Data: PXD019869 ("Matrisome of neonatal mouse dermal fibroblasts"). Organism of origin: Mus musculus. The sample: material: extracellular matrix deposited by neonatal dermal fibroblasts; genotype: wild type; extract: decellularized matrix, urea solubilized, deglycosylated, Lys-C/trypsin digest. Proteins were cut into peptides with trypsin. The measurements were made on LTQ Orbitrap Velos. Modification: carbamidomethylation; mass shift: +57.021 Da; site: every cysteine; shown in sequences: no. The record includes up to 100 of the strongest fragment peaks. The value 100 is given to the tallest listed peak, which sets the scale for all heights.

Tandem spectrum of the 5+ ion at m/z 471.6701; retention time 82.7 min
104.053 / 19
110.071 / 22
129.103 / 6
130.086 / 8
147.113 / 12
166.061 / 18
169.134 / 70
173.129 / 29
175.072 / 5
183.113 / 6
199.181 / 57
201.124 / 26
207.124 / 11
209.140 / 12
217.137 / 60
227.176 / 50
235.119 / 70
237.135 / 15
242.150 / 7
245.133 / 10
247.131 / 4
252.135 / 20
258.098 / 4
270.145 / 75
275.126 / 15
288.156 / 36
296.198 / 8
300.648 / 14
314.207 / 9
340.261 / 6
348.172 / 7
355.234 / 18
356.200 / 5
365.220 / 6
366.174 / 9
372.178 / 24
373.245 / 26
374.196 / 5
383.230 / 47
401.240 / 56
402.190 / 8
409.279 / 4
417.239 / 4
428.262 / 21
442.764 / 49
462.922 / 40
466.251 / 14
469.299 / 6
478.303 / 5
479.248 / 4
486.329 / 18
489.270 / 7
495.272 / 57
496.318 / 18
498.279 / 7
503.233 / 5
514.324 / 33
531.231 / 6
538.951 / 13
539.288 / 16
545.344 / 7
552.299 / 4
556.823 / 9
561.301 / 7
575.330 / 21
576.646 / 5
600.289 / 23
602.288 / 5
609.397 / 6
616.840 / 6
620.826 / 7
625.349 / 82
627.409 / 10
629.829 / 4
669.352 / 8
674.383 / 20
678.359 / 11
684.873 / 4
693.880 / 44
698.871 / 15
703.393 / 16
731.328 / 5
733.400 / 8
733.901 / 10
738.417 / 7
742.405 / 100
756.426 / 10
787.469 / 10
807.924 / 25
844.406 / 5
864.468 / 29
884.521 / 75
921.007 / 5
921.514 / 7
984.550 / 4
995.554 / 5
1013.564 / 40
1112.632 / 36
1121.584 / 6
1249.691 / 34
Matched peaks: {"y1": 147.11, "y4": 545.34, "y5": 674.38, "y6": 787.47, "y7": 884.52, "y7++": 442.76, "y8": 1013.56, "y9": 1112.63, "y9++": 556.82, "y10": 1249.69, "y10++": 625.35, "y10+++": 417.24, "y11++": 693.88, "y11+++": 462.92, "y12++": 742.41, "y12+++": 495.27, "y13++": 807.92, "y13+++": 538.95, "y14++": 864.47, "y14+++": 576.65, "y15++": 921.01, "b2": 201.12, "b3": 288.16, "b4": 401.24, "b5": 514.32, "b6": 627.41, "y1-H2O": 129.10, "y1-NH3": 130.09, "y8-H2O": 995.55, "y8-H2O++": 498.28, "y10-NH3++": 616.84, "y11-H2O++": 684.87, "y12-H2O++": 733.40, "b2-H2O": 183.11, "b3-H2O": 270.15, "b4-H2O": 383.23, "b5-H2O": 496.32, "b6-H2O": 609.40, "a2": 173.13, "a4": 373.25, "a5": 486.33, "int(SS)": 175.07, "int(LI-CO)": 199.18, "int(PH-CO)": 207.12, "int(HV-CO)": 209.14, "int(LM-CO)": 217.14, "int(LI)": 227.18, "int(PH)": 235.12, "int(HV)": 237.14, "int(LM)": 245.13, "int(HH-CO)": 247.13, "int(HH)": 275.13, "int(SLI-H2O)": 296.20, "int(SLI)": 314.21, "int(LII)": 340.26, "int(PHH)": 372.18, "int(HHV)": 374.20, "int(PHHVE)": 600.29, "int(PLERLE)": 738.42, "imm. M": 104.05, "imm. H": 110.07, "y13+++ isotope": 539.29, "y12-H2O++ isotope": 733.90, "y15++ isotope": 921.51}
Candidate: LSSLIILMPHHVEPLERLEK
ID confidence: firm, 99%
PTMs: none; Elemental formula: C107H180N28O29S; Theoretical neutral mass: 2353.3192 Da; Precursor mass error: -2.1 ppm; Explained intensity: 80%; Bond coverage: 16 of 19; Source protein: Serpin H1 (Serpinh1, P19324); Residues whose order the peaks leave open: L1-S2, R17-E19